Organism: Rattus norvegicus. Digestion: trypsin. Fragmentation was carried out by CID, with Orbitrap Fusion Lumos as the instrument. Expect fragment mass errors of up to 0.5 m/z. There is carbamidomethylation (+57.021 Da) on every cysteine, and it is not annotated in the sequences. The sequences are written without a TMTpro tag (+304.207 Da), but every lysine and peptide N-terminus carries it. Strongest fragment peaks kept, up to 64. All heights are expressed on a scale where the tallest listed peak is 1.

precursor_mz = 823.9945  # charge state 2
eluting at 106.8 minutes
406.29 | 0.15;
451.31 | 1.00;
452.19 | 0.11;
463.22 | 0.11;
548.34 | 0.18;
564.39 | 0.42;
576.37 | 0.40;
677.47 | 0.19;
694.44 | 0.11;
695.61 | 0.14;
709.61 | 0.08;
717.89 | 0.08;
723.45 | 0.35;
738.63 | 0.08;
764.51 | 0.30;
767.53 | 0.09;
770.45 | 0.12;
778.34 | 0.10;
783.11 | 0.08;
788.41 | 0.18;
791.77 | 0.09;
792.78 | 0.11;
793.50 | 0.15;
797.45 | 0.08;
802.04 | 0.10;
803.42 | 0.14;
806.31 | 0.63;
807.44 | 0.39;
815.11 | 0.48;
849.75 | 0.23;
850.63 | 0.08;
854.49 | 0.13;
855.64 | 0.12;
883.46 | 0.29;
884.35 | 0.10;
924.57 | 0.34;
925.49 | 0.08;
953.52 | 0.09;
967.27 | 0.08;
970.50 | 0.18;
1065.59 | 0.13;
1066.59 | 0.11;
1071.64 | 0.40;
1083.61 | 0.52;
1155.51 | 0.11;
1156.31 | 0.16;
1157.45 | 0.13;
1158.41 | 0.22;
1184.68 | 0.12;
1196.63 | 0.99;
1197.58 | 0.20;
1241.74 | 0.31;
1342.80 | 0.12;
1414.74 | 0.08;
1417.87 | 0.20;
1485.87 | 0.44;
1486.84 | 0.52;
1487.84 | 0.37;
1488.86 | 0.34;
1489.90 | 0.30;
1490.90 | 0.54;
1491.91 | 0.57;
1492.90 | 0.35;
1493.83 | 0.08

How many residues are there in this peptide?
9 residues long.

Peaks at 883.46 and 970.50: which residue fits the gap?
The observed gap, 87.04, agrees with the residue mass of serine (S), 87.03.

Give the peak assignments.
y1 451.31, y2 564.39, y3 677.47, y4 764.51, y5 924.57, y6 1071.64, y7 1184.68, y8 1241.74, b1 406.29, b2 463.22, b3 576.37, b4 723.45, b5 883.46, b6 970.50, b7 1083.61, b8 1196.63, b7-H2O 1065.59, a3 548.34, p-H2O^2 815.11, y1 13C 452.19, b5 13C 884.35, y5 13C 925.49, b7-H2O 13C 1066.59, b8 13C 1197.58

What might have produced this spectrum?
- TGLFCSLIK	almost certain

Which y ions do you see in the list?
y1, y2, y3, y4, y5, y6, y7 and y8.

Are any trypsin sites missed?
It has none.